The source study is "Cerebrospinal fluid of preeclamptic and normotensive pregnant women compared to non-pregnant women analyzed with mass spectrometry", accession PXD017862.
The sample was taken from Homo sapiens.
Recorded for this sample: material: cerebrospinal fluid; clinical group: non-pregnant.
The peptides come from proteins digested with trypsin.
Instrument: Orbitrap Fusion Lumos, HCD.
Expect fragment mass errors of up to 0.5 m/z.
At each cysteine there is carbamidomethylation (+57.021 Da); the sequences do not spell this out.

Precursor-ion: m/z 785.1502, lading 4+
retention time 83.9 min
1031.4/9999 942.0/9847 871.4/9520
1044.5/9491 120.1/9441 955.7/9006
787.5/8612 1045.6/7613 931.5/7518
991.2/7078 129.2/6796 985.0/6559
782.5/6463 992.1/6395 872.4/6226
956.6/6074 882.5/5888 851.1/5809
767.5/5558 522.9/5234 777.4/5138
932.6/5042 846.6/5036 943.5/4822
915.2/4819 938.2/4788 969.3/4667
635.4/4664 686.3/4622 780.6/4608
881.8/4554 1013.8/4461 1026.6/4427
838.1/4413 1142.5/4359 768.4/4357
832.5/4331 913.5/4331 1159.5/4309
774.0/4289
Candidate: EENFKALVLIAFAQYLQQCPFEDHVK
Reliability: 90%
Modifications: only the fixed ones
Elemental formula: C145H217N35O41S
Precursor mass error: +0.8 ppm
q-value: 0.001
Organism: Homo sapiens
Termini: one end was not made by the enzyme
Order not shown by the fragments: E1-L7, Y15-Q17, P20-K26
Fragment ions:
120.1 imm(F)
522.9 b9++
780.6 p-H2O++++
782.5 y12++
832.5 b7
846.6 y13++
871.4 y7
872.4 y7 iso1
881.8 y14++
931.5 b8
932.6 b8 iso1
955.7 y15++
991.2 y16++
1031.4 y8
1044.5 b9
1045.6 b9 iso1
1159.5 y9